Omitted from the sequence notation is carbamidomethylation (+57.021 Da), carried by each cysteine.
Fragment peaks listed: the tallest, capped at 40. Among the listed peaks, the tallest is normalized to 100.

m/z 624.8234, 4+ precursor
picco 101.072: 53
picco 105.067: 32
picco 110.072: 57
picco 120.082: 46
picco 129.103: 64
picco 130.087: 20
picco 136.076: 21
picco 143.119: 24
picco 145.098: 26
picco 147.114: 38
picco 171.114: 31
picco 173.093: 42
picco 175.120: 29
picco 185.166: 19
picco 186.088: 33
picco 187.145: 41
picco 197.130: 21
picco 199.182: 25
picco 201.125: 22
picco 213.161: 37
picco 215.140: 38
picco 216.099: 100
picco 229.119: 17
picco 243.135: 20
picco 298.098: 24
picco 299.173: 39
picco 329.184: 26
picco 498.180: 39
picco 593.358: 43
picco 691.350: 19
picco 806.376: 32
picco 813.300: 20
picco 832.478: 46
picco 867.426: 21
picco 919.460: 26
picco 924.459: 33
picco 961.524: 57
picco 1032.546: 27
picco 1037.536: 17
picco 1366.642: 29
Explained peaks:
175.120,y1
593.358,y5
867.426,y7
1366.642,y11
171.114,b2
299.173,b3
143.119,a2
101.072,imm(Q)
110.072,imm(H)
120.082,imm(F)
Top candidate: LGQLLDTNFKPECINCPLHAR
Conf.: 90%
Other possibilities: n/a
Modifications: only the fixed ones | Formula: C108H174N32O32S2 | Calculated monoisotopic mass: 2495.2413 Da | Matched intensity: 27% | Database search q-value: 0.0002 | Protein: Inner nuclear membrane protein SRC1 (CAALFM_C602930WA, A0A1D8PQ22) | Species: Candida albicans | Measured neutral mass: 2495.264 Da | Order taken from the database: L1-G2, L4-K10, P11-I14, N15-C16, P17-A20

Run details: This sample is of Candida albicans origin. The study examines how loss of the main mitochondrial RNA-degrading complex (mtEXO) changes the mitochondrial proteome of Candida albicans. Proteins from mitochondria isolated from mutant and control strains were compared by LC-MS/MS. Experimental condition: material: isolated mitochondria; extract: FASP trypsin digest. Enzymatic digestion was performed using trypsin. Mass spectrometer LTQ Orbitrap Elite, fragmentation HCD.